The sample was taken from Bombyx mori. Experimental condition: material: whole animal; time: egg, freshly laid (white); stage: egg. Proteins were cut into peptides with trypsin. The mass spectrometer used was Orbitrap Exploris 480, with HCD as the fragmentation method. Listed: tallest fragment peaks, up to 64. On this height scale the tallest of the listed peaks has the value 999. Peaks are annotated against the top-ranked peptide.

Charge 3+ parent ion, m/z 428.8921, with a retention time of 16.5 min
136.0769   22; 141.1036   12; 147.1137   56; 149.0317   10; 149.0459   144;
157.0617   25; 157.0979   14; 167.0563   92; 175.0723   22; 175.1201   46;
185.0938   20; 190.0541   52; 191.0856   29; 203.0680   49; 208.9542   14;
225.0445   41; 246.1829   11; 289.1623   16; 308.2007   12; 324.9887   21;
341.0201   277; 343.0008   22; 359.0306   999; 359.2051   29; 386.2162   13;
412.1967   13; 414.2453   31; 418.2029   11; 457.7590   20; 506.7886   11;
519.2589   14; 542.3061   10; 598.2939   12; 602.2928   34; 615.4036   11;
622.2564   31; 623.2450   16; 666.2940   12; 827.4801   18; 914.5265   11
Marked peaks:
- 175.1201: y1
- 359.2051: y3
- 615.4036: y5
- 308.2007: y5++
- 827.4801: y7
- 414.2453: y7++
- 914.5265: y8
- 457.7590: y8++
- 203.0680: b2
- 175.0723: a2
Leading candidate: SDAPSPDKKPSR (confidence 0.90)
Mods: none; Precursor mass error: +5.8 ppm; Share of listed intensity explained: 11%; Bonds covered: 6 of 11; Species: Bombyx mori; Precursor neutral mass: 1283.654 Da